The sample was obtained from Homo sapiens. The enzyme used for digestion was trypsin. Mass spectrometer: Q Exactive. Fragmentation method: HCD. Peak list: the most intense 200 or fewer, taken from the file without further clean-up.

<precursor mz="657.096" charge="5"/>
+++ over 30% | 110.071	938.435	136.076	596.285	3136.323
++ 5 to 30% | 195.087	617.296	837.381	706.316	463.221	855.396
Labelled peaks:
- 463.221: y5
- 617.296: y7
- 837.381: y9
- 938.435: y10
- 195.087: b2
- 596.285: b6
- 706.316: b13^2
- 110.071: immonium H
- 136.076: immonium Y
Sequence: HGSSQVWKHGSYGPAEYDYGHTGYGPSGGSR
Certainty: 60%
Alternative assignments: another sequence or form (40%)